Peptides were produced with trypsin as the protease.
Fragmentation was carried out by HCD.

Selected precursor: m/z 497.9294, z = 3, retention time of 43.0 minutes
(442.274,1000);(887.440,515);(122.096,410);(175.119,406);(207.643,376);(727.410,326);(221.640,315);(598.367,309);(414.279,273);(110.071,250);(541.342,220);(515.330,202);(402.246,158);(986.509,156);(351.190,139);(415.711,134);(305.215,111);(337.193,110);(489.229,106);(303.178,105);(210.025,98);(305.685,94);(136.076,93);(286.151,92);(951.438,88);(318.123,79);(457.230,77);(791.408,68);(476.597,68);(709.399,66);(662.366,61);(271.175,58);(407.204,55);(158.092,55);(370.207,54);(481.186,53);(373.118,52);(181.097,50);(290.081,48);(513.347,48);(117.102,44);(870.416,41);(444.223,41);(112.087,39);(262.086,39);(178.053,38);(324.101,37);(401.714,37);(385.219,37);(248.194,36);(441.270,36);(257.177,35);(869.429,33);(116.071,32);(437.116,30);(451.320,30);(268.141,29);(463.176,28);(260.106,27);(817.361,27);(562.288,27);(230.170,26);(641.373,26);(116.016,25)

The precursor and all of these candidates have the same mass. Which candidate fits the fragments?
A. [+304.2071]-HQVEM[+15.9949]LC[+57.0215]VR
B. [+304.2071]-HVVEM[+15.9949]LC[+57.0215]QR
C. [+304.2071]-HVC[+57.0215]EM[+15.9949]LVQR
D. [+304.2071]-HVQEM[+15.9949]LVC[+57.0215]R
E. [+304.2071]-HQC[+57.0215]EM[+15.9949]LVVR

(C)
b and y ions that find a matching peak: 3 for A, 7 for B, 14 for C, 6 for D and 3 for E.

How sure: high, 99%
Fragment assignments: 110.071: H immonium, 112.087: R-NH3 immonium, 158.092: y1-NH3, 175.119: y1, 221.640: b1 2+, 260.106: internal-VC[+57.0215], 262.086: internal-C[+57.0215]E-CO, 271.175: b2 2+, 286.151: y2-NH3, 290.081: internal-C[+57.0215]E, 303.178: y2, 305.215: intact tag, 351.190: b3 2+, 385.219: y3-NH3, 402.246: y3, 414.279: a1, 415.711: b4 2+, 437.116: internal-C[+57.0215]EM[+15.9949], 442.274: b1, 476.597: prec-CH4SO 3+, 489.229: b5 2+, 513.347: a2, 515.330: y4, 541.342: b2, 598.367: y5-CH4SO, 662.366: y5, 727.410: y6-CH4SO, 791.408: y6, 887.440: y7-CH4SO, 951.438: y7, 986.509: y8-CH4SO